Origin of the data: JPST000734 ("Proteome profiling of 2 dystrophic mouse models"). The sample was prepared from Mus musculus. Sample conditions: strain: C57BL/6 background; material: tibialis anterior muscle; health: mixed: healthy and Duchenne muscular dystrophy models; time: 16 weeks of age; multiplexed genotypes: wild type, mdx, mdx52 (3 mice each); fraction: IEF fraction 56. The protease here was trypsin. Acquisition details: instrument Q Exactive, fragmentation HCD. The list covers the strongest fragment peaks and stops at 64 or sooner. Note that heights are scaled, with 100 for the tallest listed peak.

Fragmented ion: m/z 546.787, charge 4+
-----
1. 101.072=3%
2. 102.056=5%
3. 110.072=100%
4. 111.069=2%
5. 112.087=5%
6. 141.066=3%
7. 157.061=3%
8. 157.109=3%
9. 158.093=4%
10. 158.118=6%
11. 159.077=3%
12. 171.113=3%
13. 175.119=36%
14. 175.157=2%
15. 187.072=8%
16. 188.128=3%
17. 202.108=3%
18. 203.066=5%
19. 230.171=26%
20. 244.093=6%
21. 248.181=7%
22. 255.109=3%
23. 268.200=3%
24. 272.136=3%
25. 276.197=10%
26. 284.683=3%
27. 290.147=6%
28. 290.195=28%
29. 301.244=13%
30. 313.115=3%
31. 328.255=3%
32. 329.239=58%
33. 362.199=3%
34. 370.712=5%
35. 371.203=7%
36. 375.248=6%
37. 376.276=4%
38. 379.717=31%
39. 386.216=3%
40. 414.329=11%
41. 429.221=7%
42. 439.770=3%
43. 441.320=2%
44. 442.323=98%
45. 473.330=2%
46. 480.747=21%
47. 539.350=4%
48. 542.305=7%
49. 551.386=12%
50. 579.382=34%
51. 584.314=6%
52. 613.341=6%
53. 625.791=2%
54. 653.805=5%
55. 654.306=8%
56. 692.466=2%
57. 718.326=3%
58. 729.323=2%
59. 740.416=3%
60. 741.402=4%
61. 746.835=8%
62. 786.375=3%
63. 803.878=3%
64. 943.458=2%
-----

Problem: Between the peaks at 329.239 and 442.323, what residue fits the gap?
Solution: Subtraction gives 113.084, which matches the residue mass of leucine or isoleucine (L/I) (113.084).

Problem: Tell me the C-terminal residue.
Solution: Arginine, i.e. R.

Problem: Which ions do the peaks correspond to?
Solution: imm(H) 110.072, b2 442.323, b1 329.239, y1 175.119, b3 579.382, y6++ 379.717, b3++ 290.195, cleaved tag 230.171, y8++ 480.747, a1 301.244, a3 551.386, a2 414.329, y14++ 746.835, y12++ M+1 654.306, internal-GE 187.072, y6-NH3++ 371.203, y3-NH3 429.221, y4-NH3 542.305, y2 290.147, b5++ 375.248, internal-DQ 244.093, y5-NH3 613.341, imm(E) 102.056, imm(R-NH3) 112.087, internal-SD 203.066, y12++ 653.805, y6-H2O++ 370.712, y1-NH3 158.093, y6-NH3 741.402, internal-LG 171.113, internal-GE-CO 159.077, y13++ 718.326, y6-H2O 740.416, imm(Q) 101.072, b6++ 439.770, y2-H2O 272.136, y1-H2O 157.109, b4 692.466, y8-NH3 943.458

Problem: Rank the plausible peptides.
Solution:
#1 (tmt)-VIHLGEGSSDSDQAIRDR (0.99)

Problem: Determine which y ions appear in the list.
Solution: y1, y2, y6, y8, y12, y13 and y14.